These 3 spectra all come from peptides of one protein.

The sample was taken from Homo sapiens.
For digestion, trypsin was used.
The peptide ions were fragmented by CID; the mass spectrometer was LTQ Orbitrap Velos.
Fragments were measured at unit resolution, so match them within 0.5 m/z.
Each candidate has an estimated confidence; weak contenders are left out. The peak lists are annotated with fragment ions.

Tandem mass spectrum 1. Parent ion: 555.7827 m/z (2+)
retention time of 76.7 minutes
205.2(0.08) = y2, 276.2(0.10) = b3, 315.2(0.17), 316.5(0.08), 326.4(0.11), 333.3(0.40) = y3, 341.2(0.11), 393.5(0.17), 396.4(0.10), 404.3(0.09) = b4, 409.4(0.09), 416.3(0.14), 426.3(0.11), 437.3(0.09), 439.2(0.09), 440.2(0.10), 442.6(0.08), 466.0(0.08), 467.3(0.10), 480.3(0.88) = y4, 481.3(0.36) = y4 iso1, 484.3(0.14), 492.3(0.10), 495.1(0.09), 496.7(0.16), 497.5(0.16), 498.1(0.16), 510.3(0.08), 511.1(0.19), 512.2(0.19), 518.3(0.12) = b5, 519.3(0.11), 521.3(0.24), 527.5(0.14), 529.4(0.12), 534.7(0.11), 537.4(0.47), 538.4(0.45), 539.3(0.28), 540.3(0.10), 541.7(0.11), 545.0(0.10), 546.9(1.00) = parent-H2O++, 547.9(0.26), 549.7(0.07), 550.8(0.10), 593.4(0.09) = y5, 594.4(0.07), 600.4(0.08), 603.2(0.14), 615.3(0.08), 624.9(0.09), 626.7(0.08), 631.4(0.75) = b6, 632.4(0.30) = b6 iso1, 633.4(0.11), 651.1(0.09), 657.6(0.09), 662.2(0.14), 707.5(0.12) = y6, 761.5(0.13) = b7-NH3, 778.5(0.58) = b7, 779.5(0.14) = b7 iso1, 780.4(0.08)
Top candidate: GAFQNLFQSV
Reliability: 99%
Lower-ranked matches: nothing close

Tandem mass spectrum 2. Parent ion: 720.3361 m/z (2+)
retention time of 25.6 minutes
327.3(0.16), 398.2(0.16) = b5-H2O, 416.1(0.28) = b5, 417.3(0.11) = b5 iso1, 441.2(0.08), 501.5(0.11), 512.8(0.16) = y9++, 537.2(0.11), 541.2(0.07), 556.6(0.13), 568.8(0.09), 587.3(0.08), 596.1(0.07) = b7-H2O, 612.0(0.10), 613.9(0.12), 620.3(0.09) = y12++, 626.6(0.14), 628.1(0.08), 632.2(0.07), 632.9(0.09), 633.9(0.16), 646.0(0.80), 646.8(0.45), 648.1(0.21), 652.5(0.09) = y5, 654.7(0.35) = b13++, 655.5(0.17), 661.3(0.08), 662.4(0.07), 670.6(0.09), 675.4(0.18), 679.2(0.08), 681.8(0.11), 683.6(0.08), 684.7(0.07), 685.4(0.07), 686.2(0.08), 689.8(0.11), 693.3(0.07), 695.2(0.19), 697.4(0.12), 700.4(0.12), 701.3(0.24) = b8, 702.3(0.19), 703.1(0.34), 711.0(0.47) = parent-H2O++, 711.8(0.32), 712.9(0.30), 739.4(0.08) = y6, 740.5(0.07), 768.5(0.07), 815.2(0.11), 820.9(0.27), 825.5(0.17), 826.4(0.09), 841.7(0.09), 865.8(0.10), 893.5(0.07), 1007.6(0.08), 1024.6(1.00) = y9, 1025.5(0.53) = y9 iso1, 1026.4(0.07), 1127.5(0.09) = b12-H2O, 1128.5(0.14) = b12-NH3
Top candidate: EASGAPTSSKDNYL
Reliability: 99%
Lower-ranked matches: nothing close

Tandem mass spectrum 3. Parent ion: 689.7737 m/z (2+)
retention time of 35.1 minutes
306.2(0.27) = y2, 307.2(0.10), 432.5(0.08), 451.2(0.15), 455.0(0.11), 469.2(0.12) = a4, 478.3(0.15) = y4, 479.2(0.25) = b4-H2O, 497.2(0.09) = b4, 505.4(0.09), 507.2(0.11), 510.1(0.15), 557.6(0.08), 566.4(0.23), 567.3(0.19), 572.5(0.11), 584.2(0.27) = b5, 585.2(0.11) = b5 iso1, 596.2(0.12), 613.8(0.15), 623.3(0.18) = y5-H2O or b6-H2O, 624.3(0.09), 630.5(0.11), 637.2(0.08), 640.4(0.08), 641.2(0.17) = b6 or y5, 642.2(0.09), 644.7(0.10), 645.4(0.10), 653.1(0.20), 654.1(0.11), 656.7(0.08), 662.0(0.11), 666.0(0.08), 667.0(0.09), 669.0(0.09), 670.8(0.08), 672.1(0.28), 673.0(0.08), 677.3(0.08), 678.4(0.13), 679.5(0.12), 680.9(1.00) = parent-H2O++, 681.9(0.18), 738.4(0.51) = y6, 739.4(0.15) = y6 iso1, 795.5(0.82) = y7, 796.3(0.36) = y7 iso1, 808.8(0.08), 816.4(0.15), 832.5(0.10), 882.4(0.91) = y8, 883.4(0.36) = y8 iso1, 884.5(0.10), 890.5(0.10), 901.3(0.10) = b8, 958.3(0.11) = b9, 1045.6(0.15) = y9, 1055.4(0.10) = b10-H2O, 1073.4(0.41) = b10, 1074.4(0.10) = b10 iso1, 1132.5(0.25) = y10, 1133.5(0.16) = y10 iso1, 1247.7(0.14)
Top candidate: MDSYSGPYGDMR
Reliability: 99%
Lower-ranked matches: nothing close

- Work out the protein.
  Androgen receptor (AR, P10275).

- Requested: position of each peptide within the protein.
  GAFQNLFQSV (21-30), EASGAPTSSKDNYL (213-226), MDSYSGPYGDMR (528-539).

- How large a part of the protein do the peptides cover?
  The peptides cover 36 of the 920 residues, i.e. 4%.